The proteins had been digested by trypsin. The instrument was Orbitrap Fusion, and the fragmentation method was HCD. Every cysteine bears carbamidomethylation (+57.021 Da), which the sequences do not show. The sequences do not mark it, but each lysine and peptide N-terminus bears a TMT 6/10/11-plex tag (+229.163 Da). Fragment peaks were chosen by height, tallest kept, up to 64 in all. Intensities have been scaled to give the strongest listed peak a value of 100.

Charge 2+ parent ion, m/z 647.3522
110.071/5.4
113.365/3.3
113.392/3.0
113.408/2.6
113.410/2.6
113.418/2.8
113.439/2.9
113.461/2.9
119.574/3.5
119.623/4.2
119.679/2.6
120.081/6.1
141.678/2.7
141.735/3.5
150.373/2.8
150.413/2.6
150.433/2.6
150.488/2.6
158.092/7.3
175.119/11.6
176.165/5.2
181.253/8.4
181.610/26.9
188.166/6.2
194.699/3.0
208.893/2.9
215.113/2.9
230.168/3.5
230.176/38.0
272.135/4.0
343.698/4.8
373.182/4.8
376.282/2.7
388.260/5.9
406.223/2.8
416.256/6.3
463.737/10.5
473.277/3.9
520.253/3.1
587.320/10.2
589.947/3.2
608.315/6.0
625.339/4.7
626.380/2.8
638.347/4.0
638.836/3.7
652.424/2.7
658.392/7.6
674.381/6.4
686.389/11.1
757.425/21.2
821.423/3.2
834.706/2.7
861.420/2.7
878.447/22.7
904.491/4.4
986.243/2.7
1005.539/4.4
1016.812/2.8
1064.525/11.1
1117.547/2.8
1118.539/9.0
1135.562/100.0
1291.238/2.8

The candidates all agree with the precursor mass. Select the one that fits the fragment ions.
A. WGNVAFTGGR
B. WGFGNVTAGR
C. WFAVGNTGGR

A - WGNVAFTGGR. b and y ions that find a matching peak: 11 for A, 5 for B and 5 for C.

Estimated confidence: firm, 99%
Fragment ions: y(9) (878.45), b(5) (757.43), y(1) (175.12), b(4) (686.39), b(3) (587.32), a(4) (658.39), y(1)-NH3 (158.09), b(1) (416.26), Imm-F (120.08), y(6) (608.32), a(1) (388.26), y(4)-NH3 (373.18), b(7) (1005.54), b(6) (904.49), y(3)-NH3 (272.14), p-H2O++ (638.35), b(2) (473.28), p-NH3++ (638.84), y(8) (821.42), y(5)-NH3 (520.25), y(2)-NH3 (215.11), y(9)-NH3 (861.42)